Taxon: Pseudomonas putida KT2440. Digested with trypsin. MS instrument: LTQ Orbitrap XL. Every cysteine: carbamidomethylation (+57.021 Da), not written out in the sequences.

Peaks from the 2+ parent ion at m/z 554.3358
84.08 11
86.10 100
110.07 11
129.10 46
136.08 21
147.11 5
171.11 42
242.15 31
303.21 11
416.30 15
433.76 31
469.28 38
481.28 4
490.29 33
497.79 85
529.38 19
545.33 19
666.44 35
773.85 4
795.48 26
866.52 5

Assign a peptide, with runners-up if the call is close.
* LGAAEHLIRK [near certain, 99%]

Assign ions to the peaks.
84.08 Imm-K-NH3 | 86.10 Imm-L/I | 110.07 Imm-H | 129.10 y1-H2O | 147.11 y1 | 171.11 b2 | 242.15 b3 | 303.21 y2 | 416.30 y3 | 433.76 y7²⁺ | 469.28 y8²⁺ | 481.28 b9²⁺ | 497.79 y9²⁺ | 529.38 y4 | 545.33 p-H2O²⁺ | 666.44 y5 | 795.48 y6 | 866.52 y7

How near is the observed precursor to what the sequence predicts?
We calculate m/z 554.3353, so the error is +0.9 ppm.

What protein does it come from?
Signal peptidase I (lepB, Q88MY6), residues 192 to 201.